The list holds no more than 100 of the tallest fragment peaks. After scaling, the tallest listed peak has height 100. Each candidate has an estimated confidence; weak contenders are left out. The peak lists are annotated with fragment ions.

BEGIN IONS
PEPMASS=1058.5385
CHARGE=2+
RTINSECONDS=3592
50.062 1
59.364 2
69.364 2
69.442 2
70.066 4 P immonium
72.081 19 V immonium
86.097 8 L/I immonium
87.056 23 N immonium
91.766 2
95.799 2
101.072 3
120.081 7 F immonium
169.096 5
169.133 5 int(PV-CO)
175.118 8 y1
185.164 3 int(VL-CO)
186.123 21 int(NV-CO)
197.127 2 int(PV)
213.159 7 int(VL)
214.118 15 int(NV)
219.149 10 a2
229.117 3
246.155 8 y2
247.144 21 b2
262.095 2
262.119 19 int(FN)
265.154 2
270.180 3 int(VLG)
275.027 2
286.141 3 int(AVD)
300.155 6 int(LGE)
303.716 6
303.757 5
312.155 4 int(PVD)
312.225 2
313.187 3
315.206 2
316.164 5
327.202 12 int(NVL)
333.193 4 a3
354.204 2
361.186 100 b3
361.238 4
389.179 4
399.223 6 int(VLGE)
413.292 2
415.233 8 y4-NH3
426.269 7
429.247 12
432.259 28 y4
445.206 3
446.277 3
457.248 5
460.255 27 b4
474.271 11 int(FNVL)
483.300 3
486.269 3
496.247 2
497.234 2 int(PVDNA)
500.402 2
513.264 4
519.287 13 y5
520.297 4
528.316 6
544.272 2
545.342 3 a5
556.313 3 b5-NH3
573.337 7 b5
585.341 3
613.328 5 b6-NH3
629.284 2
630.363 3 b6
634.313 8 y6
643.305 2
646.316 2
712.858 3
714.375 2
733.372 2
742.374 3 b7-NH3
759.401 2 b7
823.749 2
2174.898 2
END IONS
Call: VFNVLGEPVDNAGAVDSSVAR
Estimated confidence: almost certain, 99%
Monoisotopic mass: 2115.0596 Da
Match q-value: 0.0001
Protein: ATP synthase subunit beta (atpD, A0A3F3H0Q5)
Taxon: Fructobacillus tropaeoli
Observed mass: 2115.062 Da
Stretches of unproven order: V1-F2, P8-V15, S18-V19

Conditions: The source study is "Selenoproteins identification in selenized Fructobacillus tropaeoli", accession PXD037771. Sampled organism(s): Fructobacillus tropaeoli. Sample conditions: strain: CRL 2034; material: cell-free extract; medium: MRSf; time: 24 h growth; extract: size-exclusion chromatography selenium peak fraction, trypsin digest. The protein sample was treated with trypsin for digestion. MS2 spectra: HCD, acquired on Q Exactive HF.